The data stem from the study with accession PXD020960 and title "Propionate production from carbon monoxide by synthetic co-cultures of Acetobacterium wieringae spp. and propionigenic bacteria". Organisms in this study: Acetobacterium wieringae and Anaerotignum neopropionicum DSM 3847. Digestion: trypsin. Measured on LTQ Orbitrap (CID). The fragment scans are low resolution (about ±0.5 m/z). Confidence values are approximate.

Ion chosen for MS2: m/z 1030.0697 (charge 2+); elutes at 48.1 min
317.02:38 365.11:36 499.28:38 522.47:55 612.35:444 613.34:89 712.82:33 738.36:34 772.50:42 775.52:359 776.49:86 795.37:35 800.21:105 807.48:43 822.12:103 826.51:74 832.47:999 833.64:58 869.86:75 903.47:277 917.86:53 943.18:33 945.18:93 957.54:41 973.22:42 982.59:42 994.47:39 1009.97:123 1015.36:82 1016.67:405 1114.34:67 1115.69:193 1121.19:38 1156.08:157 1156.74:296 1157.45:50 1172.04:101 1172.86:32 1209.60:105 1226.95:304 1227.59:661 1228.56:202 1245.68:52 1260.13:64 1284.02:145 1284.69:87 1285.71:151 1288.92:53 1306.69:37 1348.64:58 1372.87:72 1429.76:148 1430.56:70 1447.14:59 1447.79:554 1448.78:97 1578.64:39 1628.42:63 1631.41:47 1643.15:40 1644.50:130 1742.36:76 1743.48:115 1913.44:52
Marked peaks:
317.02 y3
612.35 y6
775.52 y7
832.47 y8
903.47 y9
1016.67 y10
1115.69 y11
1372.87 y14
945.18 y18 2+
800.21 b7
1156.74 b11
1227.59 b12
1284.69 b13
1447.79 b14
807.48 y16-H2O 2+
1209.60 b12-H2O
1429.76 b14-H2O
772.50 a7
613.34 y6 isotope
776.49 y7 isotope
833.64 y8 isotope
1228.56 b12 isotope
1448.78 b14 isotope
ID: GLQEC(cam)VLSGVLAGYPVVGLK (prob. 99%)
PTMs: carbamidomethylation on C5 | Chemical formula: C93H155N23O27S | Explained intensity: 65% | Backbone bonds with an ion: 10 of 19 | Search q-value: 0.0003 | From protein: Elongation factor G (fusA_1, A0A136WF04) | Organism: Anaerotignum neopropionicum